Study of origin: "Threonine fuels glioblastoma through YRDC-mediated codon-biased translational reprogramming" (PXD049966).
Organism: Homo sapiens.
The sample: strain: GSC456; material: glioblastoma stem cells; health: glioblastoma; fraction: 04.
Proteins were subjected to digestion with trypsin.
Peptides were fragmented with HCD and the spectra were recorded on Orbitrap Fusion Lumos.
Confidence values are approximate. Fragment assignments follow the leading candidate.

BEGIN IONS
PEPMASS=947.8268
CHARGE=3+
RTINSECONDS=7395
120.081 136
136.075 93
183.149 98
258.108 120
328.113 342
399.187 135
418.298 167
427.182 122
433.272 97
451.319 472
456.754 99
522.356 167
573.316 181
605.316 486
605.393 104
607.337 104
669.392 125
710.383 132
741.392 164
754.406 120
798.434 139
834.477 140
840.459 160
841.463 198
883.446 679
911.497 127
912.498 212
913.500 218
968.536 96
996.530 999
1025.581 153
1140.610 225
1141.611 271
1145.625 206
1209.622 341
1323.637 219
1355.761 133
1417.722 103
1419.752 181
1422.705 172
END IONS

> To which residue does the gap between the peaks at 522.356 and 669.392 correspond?
The step is 147.036; methionine (M) with oxidation has residue mass 147.035 and matches it.

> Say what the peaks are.
mz,ion
451.32,y1 +K(tmtpro)
522.36,y2 +A
669.39,y3 +M(ox)
798.43,y4 +E
1209.62,y8
605.32,y8^2
1419.75,y10 +PL
710.38,y10^2
433.27,b1 +(tmtpro)-Q
607.34,b3 +SS
754.41,b4 +F
883.45,b5 +E
996.53,b6 +I
1323.64,b9 +PDD
1422.71,b10 +V
605.39,y3-CH4SO
1145.63,y8-CH4SO
573.32,y8-CH4SO^2
1355.76,y10-CH4SO
968.54,a6
328.11,internal PDD
427.18,internal PDDV
120.08,Imm-F

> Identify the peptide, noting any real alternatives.
(tmtpro)-QSSFEIPDDVPLPAGWEM(ox)AK(tmtpro) (confidence 99%)

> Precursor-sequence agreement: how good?
Error in ppm: +1.2 (calculated m/z 947.8257).

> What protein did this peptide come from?
Transcriptional coactivator YAP1 (YAP1, P46937), residues 162 to 181.

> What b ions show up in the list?
b1, b3, b4, b5, b6, b9 and b10.

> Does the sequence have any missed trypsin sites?
None present.